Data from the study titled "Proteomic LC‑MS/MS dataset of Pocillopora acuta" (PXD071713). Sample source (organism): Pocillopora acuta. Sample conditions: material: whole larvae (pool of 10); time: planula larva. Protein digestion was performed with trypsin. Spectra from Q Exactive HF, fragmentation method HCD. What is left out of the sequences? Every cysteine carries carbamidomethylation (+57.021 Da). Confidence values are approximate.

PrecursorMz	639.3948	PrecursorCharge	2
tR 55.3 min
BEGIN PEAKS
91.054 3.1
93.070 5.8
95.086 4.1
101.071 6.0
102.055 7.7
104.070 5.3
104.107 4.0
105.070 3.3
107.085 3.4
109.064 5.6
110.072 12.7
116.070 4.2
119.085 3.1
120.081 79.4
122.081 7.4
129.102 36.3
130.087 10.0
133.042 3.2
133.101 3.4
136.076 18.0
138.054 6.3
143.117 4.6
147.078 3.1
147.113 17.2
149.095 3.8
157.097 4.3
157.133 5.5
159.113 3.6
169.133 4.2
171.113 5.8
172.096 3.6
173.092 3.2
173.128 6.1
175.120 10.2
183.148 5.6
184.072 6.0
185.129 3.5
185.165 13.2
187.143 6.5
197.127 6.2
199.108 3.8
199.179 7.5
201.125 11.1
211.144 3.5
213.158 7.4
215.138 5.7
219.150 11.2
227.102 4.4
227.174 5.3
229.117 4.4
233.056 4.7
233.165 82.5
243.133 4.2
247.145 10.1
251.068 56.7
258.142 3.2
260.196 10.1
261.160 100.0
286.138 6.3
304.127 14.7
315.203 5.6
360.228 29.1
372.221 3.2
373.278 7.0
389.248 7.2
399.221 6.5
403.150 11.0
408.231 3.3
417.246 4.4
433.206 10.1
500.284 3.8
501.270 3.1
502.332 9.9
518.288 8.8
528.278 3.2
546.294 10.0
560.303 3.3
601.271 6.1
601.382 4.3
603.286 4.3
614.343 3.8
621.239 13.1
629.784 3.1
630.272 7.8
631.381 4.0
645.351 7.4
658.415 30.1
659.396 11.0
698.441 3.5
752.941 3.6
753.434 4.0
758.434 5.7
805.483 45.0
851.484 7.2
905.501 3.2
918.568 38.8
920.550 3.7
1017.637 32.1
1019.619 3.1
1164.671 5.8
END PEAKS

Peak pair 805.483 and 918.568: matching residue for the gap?
A residue mass of 113.084, that of leucine or isoleucine (L/I), matches the observed gap of 113.085.

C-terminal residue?
That is lysine (K).

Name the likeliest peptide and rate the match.
IFVLFGVEILK
ID confidence: firm

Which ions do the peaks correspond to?
261.160 = b2, 233.165 = a2, 120.081 = Imm-F, 805.483 = y7, 918.568 = y8, 129.102 = y1-H2O, 1017.637 = y9, 658.415 = y6, 360.228 = b3, 147.113 = y1, 185.165 = internal-VL-CO, 219.150 = internal-FV-CO, 201.125 = internal-VE-CO, 659.396 = b6-H2O, 247.145 = internal-FV, 260.196 = y2, 433.206 = internal-FGVE, 130.087 = y1-NH3, 502.332 = y4, 102.055 = Imm-E, 199.179 = internal-IL-CO, 213.158 = internal-VL, 373.278 = y3, 399.221 = internal-GVEI, 286.138 = internal-GVE, 215.138 = internal-EI-CO, 227.174 = internal-IL, 229.117 = internal-VE, 601.382 = y5, 157.097 = internal-GV, 243.133 = internal-EI, 905.501 = b8

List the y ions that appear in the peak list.
y1, y2, y3, y4, y5, y6, y7, y8 and y9.